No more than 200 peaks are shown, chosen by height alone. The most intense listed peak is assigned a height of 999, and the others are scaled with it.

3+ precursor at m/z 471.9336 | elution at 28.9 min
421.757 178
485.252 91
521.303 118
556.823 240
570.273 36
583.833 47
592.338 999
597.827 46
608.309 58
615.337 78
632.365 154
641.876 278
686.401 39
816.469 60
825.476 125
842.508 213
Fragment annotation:
y(7)++ 421.757
y(9)++ 521.303
y(10)++ 556.823
y(11)-NH3++ 583.833
y(11)++ 592.338
y(5)-NH3 615.337
y(5) 632.365
y(12)++ 641.876
y(7)-NH3 825.476
y(7) 842.508
Sequence: MVAAAQPIPGFRR (confident)
Chemical formula: C63H104N20O15S
Mass error: +5.6 ppm
Matched intensity: 88%
Cleavages seen: 6 of 12
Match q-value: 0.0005
Order taken from the database: A5-Q6, P7-I8, P9-R13

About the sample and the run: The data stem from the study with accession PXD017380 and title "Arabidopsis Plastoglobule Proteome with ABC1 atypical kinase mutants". The sample was sourced from Arabidopsis thaliana. Recorded for this sample: strain: Col-0; time: 2.5 weeks growth; medium: soil, 16 hour photoperiod. The proteins were cleaved with trypsin. The mass spectrometer used for acquisition was Q Exactive.